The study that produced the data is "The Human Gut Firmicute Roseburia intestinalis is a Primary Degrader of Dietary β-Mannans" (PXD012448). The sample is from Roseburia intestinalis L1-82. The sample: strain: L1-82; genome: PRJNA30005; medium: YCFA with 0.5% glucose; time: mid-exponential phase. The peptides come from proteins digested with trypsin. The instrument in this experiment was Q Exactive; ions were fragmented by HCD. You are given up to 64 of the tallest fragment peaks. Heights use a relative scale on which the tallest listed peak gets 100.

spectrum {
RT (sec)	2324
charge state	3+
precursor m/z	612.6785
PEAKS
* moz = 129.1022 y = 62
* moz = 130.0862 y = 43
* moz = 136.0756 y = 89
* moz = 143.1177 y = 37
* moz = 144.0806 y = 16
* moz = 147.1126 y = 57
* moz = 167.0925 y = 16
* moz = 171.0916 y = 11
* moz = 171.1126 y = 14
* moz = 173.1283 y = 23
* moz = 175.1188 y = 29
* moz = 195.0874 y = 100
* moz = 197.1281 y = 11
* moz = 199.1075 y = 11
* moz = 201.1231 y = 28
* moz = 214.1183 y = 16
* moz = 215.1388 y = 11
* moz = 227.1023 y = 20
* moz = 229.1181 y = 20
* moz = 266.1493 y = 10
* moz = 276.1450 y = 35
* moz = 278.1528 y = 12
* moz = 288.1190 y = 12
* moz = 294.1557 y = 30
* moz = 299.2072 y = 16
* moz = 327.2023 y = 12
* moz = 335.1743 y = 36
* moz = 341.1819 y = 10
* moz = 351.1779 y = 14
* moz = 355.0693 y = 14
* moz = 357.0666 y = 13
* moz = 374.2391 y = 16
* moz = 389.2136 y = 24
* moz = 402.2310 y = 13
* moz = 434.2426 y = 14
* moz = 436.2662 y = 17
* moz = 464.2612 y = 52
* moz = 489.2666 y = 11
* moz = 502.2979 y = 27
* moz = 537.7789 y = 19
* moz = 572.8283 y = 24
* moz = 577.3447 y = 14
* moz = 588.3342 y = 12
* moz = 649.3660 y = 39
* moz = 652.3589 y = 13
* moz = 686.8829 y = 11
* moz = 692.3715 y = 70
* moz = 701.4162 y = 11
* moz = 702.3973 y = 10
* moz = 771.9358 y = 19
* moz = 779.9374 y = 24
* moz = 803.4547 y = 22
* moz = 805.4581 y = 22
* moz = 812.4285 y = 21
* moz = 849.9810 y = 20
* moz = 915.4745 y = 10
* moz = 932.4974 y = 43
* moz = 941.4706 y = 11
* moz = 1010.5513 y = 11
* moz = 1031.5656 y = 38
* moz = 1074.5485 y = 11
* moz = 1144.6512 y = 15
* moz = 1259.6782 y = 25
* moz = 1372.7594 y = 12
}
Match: HGVGIIDIVENRVVGMK (99%)
PTMs: none | Molecular formula: C80H138N24O23S | Backbone bonds with an ion: 15 of 16 | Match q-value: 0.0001 | Organism: Roseburia intestinalis | Observed mass: 1835.014 Da | Residues the ladder does not order: N11-R12
Annotated peaks: y1 (147.1126), y2 (278.1528), y3 (335.1743), y4 (434.2426), y7 (803.4547), y7++ (402.2310), y8 (932.4974), y9 (1031.5656), y10 (1144.6512), y10++ (572.8283), y11 (1259.6782), y12 (1372.7594), y12++ (686.8829), y14++ (771.9358), y16++ (849.9810), b2 (195.0874), b3 (294.1557), b4 (351.1779), b5 (464.2612), b6 (577.3447), b7 (692.3715), b8 (805.4581), b12++ (652.3589), b15++ (779.9374), y1-H2O (129.1022), y1-NH3 (130.0862), y8-NH3 (915.4745), b3-H2O (276.1450), a2 (167.0925), a5 (436.2662), GI-CO internal (143.1177), GI internal (171.1126), GVG internal (214.1183), ID internal (229.1181), GVGI internal (327.2023)
Apparently also in the isolation window: VTPSVGPEQEYFIVDR/3 at m/z 612.64, with y1 (175.1188), b2 (201.1231), y3 (389.2136), y4 (502.2979), y5 (649.3660), y6 (812.4285), y7 (941.4706)